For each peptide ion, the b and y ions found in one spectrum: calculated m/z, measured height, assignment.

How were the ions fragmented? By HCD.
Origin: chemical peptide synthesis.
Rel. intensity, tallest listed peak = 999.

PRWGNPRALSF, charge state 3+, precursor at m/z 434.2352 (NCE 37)
```text
127.5842 | 3 (b2 2+)
166.0863 | 943 (y1)
220.6239 | 5 (b3 2+)
249.1346 | 14 (b4 2+)
253.1183 | 223 (y2)
254.1611 | 298 (b2)
306.1561 | 70 (b5 2+)
345.7003 | 4 (y6 2+)
354.6824 | 18 (b6 2+)
402.7218 | 12 (y7 2+)
432.7330 | 999 (b7 2+)
440.2405 | 20 (b3)
468.2516 | 389 (b8 2+)
497.2619 | 125 (b4)
524.7936 | 216 (b9 2+)
568.3096 | 148 (b10 2+)
593.3406 | 18 (y5)
602.3227 | 9 (y10 2+)
611.3049 | 320 (b5)
690.3933 | 83 (y6)
708.3576 | 22 (b6)
804.4363 | 6 (y7)
864.4587 | 22 (b7)
935.4958 | 11 (b8)
1048.5800 | 4 (b9)
```

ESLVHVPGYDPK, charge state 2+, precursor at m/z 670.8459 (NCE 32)
```text
147.1128 | 151 (y1)
217.0819 | 36 (b2)
244.1656 | 999 (y2)
330.1660 | 70 (b3)
359.1925 | 11 (y3)
429.2344 | 14 (b4)
456.7323 | 17 (y8 2+)
566.2933 | 300 (b5)
665.3617 | 482 (b6)
676.3301 | 439 (y6)
775.3985 | 132 (y7)
912.4574 | 142 (y8)
1011.5258 | 36 (y9)
1097.5262 | 140 (b10)
```

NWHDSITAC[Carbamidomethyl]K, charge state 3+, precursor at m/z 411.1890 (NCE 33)
```text
147.1128 | 202 (y1)
189.5939 | 11 (y3 2+)
240.1178 | 85 (y4 2+)
277.1113 | 27 (b4 2+)
301.1295 | 28 (b2)
307.1435 | 802 (y2)
320.6273 | 25 (b5 2+)
378.1806 | 518 (y3)
438.1884 | 62 (b3)
466.2187 | 101 (y8 2+)
479.2282 | 999 (y4)
553.2154 | 99 (b4)
559.2584 | 9 (y9 2+)
592.3123 | 45 (y5)
640.2474 | 162 (b5)
679.3444 | 34 (y6)
753.3315 | 7 (b6)
794.3713 | 56 (y7)
931.4302 | 14 (y8)
```

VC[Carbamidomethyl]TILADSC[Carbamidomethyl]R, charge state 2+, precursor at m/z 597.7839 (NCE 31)
```text
175.1190 | 48 (y1)
260.1064 | 352 (b2)
335.1496 | 19 (y2)
361.1540 | 191 (b3)
417.7105 | 7 (y7 2+)
422.1816 | 269 (y3)
474.2381 | 34 (b4)
537.2086 | 214 (y4)
548.2497 | 22 (y9 2+)
587.3221 | 7 (b5)
608.2457 | 622 (y5)
721.3298 | 911 (y6)
834.4138 | 424 (y7)
935.4615 | 999 (y8)
1095.4922 | 81 (y9)
```

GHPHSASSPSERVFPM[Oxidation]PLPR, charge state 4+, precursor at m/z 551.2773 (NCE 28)
```text
175.1190 | 11 (y1)
195.0876 | 419 (b2)
215.1033 | 13 (b4 2+)
241.6579 | 73 (y4 2+)
258.6193 | 127 (b5 2+)
272.1717 | 127 (y2)
294.1379 | 201 (b6 2+)
337.6539 | 158 (b7 2+)
363.7020 | 153 (y6 2+)
381.1699 | 144 (b8 2+)
385.2558 | 13 (y3)
429.1993 | 82 (b4)
437.2362 | 12 (y7 2+)
443.8813 | 45 (b13 3+)
481.2589 | 385 (y12 3+)
482.3085 | 927 (y4)
486.7704 | 52 (y8 2+)
492.9041 | 205 (b14 3+)
510.2695 | 13 (y13 3+)
516.2314 | 32 (b5)
525.2551 | 56 (b15 3+)
564.8210 | 36 (y9 2+)
574.2668 | 56 (b16 3+)
587.2685 | 83 (b6)
629.3423 | 111 (y10 2+)
629.3439 | 111 (y5)
637.6562 | 61 (y17 3+)
665.3184 | 65 (b13 2+)
670.0071 | 295 (y18 3+)
672.8583 | 279 (y11 2+)
721.3846 | 999 (y12 2+)
726.3967 | 66 (y6)
738.8525 | 552 (b14 2+)
761.3325 | 103 (b8)
764.9007 | 208 (y13 2+)
808.4167 | 336 (y14 2+)
843.9352 | 84 (y15 2+)
860.8967 | 56 (b16 2+)
887.4512 | 133 (y16 2+)
```

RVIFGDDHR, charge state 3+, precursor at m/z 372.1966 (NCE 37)
```text
156.5926 | 146 (y2 2+)
175.1190 | 529 (y1)
214.1060 | 66 (y3 2+)
256.1768 | 602 (b2)
271.6195 | 27 (y4 2+)
300.1302 | 22 (y5 2+)
312.1779 | 999 (y2)
369.2609 | 707 (b3)
427.2048 | 113 (y3)
516.3293 | 52 (b4)
542.2318 | 45 (y4)
573.3508 | 52 (b5)
599.2532 | 168 (y5)
688.3777 | 52 (b6)
746.3217 | 35 (y6)
803.4046 | 7 (b7)
```

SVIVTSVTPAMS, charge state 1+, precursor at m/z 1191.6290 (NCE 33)
```text
187.1077 | 356 (b2)
237.0903 | 148 (y2)
300.1918 | 999 (b3)
308.1275 | 35 (y3)
399.2602 | 421 (b4)
405.1802 | 459 (y4)
500.3079 | 197 (b5)
506.2279 | 216 (y5)
587.3399 | 38 (b6)
787.4560 | 35 (b8)
```

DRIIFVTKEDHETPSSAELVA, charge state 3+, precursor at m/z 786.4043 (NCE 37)
```text
189.1234 | 352 (y2)
272.1353 | 112 (b2)
385.2194 | 52 (b3)
498.3035 | 235 (b4)
609.3299 | 41 (b10 2+)
645.3719 | 210 (b5)
677.8593 | 296 (b11 2+)
742.3806 | 426 (b12 2+)
744.4403 | 271 (b6)
792.9045 | 999 (b13 2+)
845.4880 | 134 (b7)
884.9468 | 71 (b15 2+)
928.4629 | 168 (b16 2+)
963.9814 | 363 (b17 2+)
973.5829 | 71 (b8)
1028.5027 | 573 (b18 2+)
1085.0448 | 66 (b19 2+)
1217.6525 | 115 (b10)
```

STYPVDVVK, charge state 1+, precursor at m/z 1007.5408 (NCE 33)
```text
147.1128 | 187 (y1)
189.0870 | 45 (b2)
246.1812 | 174 (y2)
345.2496 | 227 (y3)
352.1503 | 134 (b3)
449.2031 | 78 (b4)
460.2766 | 477 (y4)
656.3978 | 999 (y6)
663.2985 | 134 (b6)
762.3668 | 114 (b7)
819.4611 | 142 (y7)
```

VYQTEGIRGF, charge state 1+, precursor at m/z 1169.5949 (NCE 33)
```text
263.1390 | 109 (b2)
391.1976 | 277 (b3)
549.3143 | 999 (y5)
678.3093 | 186 (b6)
779.4046 | 145 (y7)
791.3934 | 155 (b7)
947.4945 | 683 (b8)
```

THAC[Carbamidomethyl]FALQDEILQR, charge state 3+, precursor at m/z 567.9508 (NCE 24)
```text
175.1190 | 111 (y1)
208.6344 | 9 (y3 2+)
239.1139 | 35 (b2)
265.1765 | 10 (y4 2+)
303.1775 | 200 (y2)
309.1287 | 37 (b5 2+)
310.1510 | 9 (b3)
329.6978 | 7 (y5 2+)
344.6472 | 282 (b6 2+)
401.1892 | 239 (b7 2+)
416.2616 | 524 (y3)
451.2405 | 121 (y7 2+)
465.2185 | 49 (b8 2+)
470.1816 | 70 (b4)
507.7826 | 58 (y8 2+)
522.7320 | 76 (b9 2+)
529.3456 | 379 (y4)
587.2533 | 99 (b10 2+)
617.2501 | 240 (b5)
643.7953 | 35 (b11 2+)
658.3882 | 288 (y5)
688.2872 | 999 (b6)
700.3373 | 23 (b12 2+)
773.4152 | 912 (y6)
801.3712 | 461 (b7)
901.4738 | 408 (y7)
929.4298 | 92 (b8)
1014.5579 | 67 (y8)
1044.4568 | 65 (b9)
1173.4994 | 142 (b10)
1286.5834 | 11 (b11)
```